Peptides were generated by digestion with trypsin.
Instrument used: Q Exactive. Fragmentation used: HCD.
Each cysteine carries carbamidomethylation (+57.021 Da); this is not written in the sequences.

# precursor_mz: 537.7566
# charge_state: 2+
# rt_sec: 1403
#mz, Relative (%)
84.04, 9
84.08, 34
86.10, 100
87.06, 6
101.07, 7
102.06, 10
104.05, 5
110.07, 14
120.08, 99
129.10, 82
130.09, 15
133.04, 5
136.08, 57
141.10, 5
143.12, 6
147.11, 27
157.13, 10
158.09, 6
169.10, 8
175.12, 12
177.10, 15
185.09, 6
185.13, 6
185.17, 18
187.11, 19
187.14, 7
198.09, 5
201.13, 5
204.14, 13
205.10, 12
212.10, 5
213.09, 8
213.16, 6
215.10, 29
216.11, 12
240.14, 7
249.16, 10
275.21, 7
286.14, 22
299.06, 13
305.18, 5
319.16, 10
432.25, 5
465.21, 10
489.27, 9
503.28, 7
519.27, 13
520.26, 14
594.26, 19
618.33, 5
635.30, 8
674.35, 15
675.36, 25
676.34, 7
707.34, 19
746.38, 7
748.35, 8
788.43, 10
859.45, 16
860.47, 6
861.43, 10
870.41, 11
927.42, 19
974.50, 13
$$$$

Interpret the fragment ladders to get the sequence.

Precursor at m/z 537.7566 and 2+, hence neutral mass 1073.499 Da.

y ladder, read from the C-terminal end, beginning with water plus a proton (19.018):
y1 147.11: +128.09 = K
y3 305.18: +158.07 = a gap, perhaps A + S, or G + T
y4 465.21: +160.03 = C(+57.02)
y5 594.26: +129.05 = E
y6 707.34: +113.08 = L/I
y7 870.41: +163.07 = Y
y8 927.42: +57.01 = G
From: last y ion; to: whole peptide (MH+); difference: 147.09 = F

The steps fix FGYLEC<158.07>K, where a mass stands for residues that they leave open. Each L may be isoleucine.

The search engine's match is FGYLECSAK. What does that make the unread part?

- SA: calculated 158.069, observed 158.07
Calculated mass 1073.485 Da; observed 1073.499 Da.

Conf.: almost certain
Peak identities: 84.04 is imm. E-H2O; 84.08 is imm. K-NH3; 86.10 is imm. L/I; 102.06 is imm. E; 120.08 is imm. F; 129.10 is y(1)-H2O; 130.09 is y(1)-NH3; 133.04 is imm. C(cam); 136.08 is imm. Y; 147.11 is y(1); 177.10 is a(2); 201.13 is y(2)-NH3; 205.10 is b(2); 305.18 is y(3); 465.21 is y(4); 594.26 is y(5); 707.34 is y(6); 870.41 is y(7); 927.42 is y(8)